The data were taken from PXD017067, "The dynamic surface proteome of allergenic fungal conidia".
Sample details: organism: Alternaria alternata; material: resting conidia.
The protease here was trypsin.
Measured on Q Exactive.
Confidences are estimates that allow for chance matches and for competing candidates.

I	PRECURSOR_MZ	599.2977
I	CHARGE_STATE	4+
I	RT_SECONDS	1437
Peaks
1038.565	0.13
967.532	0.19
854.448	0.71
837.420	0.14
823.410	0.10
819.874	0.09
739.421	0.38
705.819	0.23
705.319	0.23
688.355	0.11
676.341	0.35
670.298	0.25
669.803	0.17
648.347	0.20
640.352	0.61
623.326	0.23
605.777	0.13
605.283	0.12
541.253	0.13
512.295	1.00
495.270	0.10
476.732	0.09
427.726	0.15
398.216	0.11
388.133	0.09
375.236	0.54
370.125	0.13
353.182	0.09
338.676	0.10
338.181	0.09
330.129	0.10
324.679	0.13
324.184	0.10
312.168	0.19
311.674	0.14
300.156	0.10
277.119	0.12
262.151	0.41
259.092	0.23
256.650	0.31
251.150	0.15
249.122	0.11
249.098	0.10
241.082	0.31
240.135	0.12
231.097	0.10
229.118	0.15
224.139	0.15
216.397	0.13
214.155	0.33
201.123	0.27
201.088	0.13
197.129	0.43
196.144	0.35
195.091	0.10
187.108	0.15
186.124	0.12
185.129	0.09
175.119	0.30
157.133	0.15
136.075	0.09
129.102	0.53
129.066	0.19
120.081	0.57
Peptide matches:
1. QIEKGHFEEEEAIDVQHLSR [probable]
Molecular formula: C103H160N30O36
Calculated mass: 2393.1612 Da
Bonds covered: 9 of 19
Neutral mass: 2393.162 Da
Cleavage: one end was not made by the enzyme
Ion assignments:
- 175.119: y(1)
- 262.151: y(2)
- 375.236: y(3)
- 512.295: y(4)
- 256.650: y(4)++
- 640.352: y(5)
- 739.421: y(6)
- 854.448: y(7)
- 427.726: y(7)++
- 967.532: y(8)
- 1038.565: y(9)
- 495.270: y(4)-NH3
- 623.326: y(5)-NH3
- 311.674: y(5)-H2O++
- 312.168: y(5)-NH3++
- 837.420: y(7)-NH3
- 224.139: b(2)-H2O
- 353.182: b(3)-H2O
- 676.341: b(6)-NH3
- 338.181: b(6)-H2O++
- 338.676: b(6)-NH3++
- 823.410: b(7)-NH3
- 476.732: b(8)-NH3++
- 541.253: b(9)-NH3++
- 605.283: b(10)-H2O++
- 605.777: b(10)-NH3++
- 669.803: b(11)-H2O++
- 670.298: b(11)-NH3++
- 705.319: b(12)-H2O++
- 705.819: b(12)-NH3++
- 819.874: b(14)-NH3++
- 214.155: a(2)
- 157.133: internal AI-CO
- 185.129: internal AI
- 186.124: internal KG
- 201.088: internal EA
- 201.123: internal LS
- 229.118: internal ID
- 231.097: internal EE-CO
- 241.082: internal EE-H2O
- 249.122: internal FE-CO
- 251.150: internal HL
- 259.092: internal EE
- 277.119: internal FE
- 300.156: internal AID
- 330.129: internal EEA
- 370.125: internal EEE-H2O
- 388.133: internal EEE
- 120.081: immonium F